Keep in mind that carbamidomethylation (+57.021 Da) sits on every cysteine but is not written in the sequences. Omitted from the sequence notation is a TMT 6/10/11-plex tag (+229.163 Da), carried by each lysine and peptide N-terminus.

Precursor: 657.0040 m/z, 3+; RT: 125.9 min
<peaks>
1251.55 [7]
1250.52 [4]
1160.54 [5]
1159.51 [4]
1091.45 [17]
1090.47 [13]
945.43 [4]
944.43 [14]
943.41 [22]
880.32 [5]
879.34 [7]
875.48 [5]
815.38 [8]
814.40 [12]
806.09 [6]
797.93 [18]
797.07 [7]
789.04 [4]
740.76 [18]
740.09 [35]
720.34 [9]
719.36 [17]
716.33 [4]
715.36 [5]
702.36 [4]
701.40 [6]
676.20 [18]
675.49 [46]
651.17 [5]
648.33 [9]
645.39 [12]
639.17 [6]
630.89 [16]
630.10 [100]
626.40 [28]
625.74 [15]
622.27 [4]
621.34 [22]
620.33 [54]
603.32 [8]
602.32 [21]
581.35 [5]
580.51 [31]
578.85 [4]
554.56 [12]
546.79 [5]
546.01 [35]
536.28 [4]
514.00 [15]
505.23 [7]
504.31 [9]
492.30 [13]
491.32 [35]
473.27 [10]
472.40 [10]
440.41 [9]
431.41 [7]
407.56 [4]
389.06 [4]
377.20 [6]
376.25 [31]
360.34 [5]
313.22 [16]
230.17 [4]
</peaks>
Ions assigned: {"y1 +K": 376.25, "y2 +D": 491.32, "y3 +E": 620.33, "y4 +V": 719.36, "y4++": 360.34, "y5 +C": 879.34, "y5++": 440.41, "y6++ +F": 514.00, "b4": 715.36, "b5 +V": 814.40, "b6 +E": 943.41, "b6++": 472.40, "b7 +F": 1090.47, "b7++": 546.01, "b8 +C": 1250.52, "b8++": 625.74, "b9++ +V": 675.49, "b10++ +E": 740.09, "y2-H2O": 473.27, "y3-H2O": 602.32, "y4-H2O": 701.40, "y1 isotope": 377.20, "y2 isotope": 492.30, "y3 isotope": 621.34, "y4 isotope": 720.34, "b5 isotope": 815.38, "y5 isotope": 880.32, "b6 isotope": 944.43}
Sequences that fit:
1. NLEEVEFCVEDK - 99%
Error: -0.7 ppm; Cleavages seen: 8 of 11; Source protein: Agrin (AGRN, O00468); Protein positions: 145-156; Species: Homo sapiens; Precursor neutral mass: 1967.990 Da

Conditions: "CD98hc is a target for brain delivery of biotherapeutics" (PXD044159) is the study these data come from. Sample origin: Homo sapiens. Proteolytic enzyme: trypsin. Instrument and fragmentation method: Orbitrap Fusion, CID. Low-resolution MS/MS; allow 0.5 m/z on fragment masses.